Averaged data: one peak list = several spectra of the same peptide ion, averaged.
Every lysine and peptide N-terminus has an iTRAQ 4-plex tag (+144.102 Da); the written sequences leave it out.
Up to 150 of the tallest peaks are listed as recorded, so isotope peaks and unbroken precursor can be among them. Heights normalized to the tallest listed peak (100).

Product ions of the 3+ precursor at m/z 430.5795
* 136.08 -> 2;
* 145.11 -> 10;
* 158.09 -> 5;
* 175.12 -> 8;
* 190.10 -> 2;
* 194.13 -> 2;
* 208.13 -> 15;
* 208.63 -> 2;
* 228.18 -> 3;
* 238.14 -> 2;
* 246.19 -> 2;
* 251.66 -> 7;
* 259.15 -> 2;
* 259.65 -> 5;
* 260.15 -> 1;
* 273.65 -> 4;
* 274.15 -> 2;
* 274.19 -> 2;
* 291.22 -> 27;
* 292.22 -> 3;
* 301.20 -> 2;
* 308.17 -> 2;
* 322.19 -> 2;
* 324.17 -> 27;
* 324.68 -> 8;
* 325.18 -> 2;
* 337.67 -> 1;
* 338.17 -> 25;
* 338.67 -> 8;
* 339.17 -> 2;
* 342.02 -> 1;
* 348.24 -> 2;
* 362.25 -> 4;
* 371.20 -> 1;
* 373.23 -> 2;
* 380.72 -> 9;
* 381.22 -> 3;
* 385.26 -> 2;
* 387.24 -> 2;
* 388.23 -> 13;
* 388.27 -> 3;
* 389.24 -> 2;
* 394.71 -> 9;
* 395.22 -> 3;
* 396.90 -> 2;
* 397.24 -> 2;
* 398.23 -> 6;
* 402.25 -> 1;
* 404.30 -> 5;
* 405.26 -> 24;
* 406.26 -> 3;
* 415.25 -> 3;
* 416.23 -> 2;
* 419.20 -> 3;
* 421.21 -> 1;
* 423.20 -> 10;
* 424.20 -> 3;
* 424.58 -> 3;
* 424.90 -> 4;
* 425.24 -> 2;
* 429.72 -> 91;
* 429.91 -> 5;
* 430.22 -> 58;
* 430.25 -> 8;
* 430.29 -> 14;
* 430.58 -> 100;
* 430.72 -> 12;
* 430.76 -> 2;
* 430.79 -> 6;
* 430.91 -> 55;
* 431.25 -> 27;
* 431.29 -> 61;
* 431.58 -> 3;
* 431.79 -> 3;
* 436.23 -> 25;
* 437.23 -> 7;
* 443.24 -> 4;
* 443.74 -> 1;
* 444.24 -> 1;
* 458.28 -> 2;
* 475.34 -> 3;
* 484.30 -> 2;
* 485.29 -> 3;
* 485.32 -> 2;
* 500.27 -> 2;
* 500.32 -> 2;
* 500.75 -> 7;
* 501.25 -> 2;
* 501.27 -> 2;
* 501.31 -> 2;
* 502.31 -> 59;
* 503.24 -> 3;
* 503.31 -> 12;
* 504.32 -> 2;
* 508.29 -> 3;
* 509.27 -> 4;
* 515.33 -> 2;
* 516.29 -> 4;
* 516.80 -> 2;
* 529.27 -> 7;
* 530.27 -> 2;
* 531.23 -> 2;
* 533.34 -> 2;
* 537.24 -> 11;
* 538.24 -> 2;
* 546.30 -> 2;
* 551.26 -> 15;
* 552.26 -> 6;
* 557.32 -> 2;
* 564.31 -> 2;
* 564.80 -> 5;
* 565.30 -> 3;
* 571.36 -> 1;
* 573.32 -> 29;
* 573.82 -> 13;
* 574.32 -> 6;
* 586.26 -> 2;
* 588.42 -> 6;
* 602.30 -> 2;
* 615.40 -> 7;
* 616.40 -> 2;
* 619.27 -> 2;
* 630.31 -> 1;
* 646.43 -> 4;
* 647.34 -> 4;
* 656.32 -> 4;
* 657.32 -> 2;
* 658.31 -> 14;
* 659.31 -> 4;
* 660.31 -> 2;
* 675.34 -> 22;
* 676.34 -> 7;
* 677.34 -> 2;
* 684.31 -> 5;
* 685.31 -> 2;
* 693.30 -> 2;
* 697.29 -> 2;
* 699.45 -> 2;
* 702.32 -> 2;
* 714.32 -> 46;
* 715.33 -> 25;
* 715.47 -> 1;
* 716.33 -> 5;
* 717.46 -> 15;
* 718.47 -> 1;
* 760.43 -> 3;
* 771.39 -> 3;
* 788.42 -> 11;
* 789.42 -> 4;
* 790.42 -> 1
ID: NRMELPNK
Estimated confidence: 99%
PTMs: only the fixed ones | Share of listed intensity explained: 38% | Cleavages seen: 7 of 7 | Stretches of unproven order: none
Marked peaks:
y1 +K 291.22
y2 +N 405.26
y3 +P 502.31
y3^2 251.66
y4 +L 615.40
y7^2 +RME 516.29
b1 +N 259.15
b2 +R 415.25
b2^2 208.13
b3 +M 546.30
b3^2 273.65
b4 +E 675.34
b4^2 338.17
b5 +L 788.42
b5^2 394.71
b6^2 +P 443.24
b7^2 +N 500.27
y1-NH3 274.19
y2-NH3 388.23
y3-H2O 484.30
y3-NH3 485.29
b2-NH3 398.23
b3-NH3 529.27
b4-NH3 658.31
b5-NH3 771.39
a4 647.34
a5 760.43
prec-H2O^3 424.58
prec-NH3^3 424.90
prec^3 430.58
internal RMEL 530.27
cleaved tag 145.11
b2^2 iso1 208.63
b3^2 iso1 274.15
y1 iso1 292.22
b4^2 iso1 338.67
b4^2 iso2 339.17
y2-NH3 iso1 389.24
b5^2 iso1 395.22
y2 iso1 406.26
prec-NH3^3 iso1 425.24
b6^2 iso1 443.74
y3 iso1 503.31
y3 iso2 504.32
y7^2 iso1 516.80
y4 iso1 616.40
b4-NH3 iso1 659.31
b4-NH3 iso2 660.31
b4 iso1 676.34
b4 iso2 677.34
b5 iso1 789.42
b5 iso2 790.42

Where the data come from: Source organism: Plasmodium falciparum. Fragmented using HCD.